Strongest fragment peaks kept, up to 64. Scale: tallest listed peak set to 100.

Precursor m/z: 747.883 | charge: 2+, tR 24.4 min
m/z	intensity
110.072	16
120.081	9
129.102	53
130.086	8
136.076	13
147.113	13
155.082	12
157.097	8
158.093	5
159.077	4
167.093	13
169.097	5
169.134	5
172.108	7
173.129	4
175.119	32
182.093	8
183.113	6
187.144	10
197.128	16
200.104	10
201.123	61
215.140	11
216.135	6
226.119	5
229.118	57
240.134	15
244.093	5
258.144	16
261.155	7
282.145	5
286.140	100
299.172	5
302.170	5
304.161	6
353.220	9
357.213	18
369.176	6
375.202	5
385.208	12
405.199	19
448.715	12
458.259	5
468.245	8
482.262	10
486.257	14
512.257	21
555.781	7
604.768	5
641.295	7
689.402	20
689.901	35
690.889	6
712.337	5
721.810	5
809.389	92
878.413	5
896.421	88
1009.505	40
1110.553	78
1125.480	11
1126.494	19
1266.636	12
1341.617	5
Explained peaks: 286.14 b3, 809.39 y7, 896.42 y8, 1110.55 y10, 201.12 a2, 229.12 b2, 129.10 internal-GV-CO, 1009.51 y9, 175.12 y1, 512.26 y4, 405.20 y7 2+, 357.21 a4, 258.14 a3, 110.07 immonium H, 197.13 internal-TL-H2O, 486.26 b5, 448.72 y8 2+, 1266.64 y12, 385.21 b4, 215.14 internal-TL, 187.14 internal-TL-CO, 468.25 b5-H2O, 157.10 internal-GV, 555.78 y10 2+, 641.30 y5, 304.16 y2, 302.17 internal-TLS, 712.34 y6, 158.09 y1-NH3, 878.41 y8-H2O, 458.26 a5, 375.20 y3, 169.10 internal-PA
Ranked matches:
* DLGVTLSPAEHAER - secure
Modified residues: none
Molecular formula: C63H103N19O23
Bond coverage: 12 of 13
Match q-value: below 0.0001
Precursor neutral mass: 1493.751 Da

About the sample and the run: The origin of the sample is Salmonella enterica subsp. enterica serovar Cerro. Sample conditions: strain: Cerro 87; material: cell lysate pull-down; medium: LB; treatment: PT-modified DNA probe B12 pull-down. Proteins were subjected to digestion with trypsin. Instrument | Q Exactive.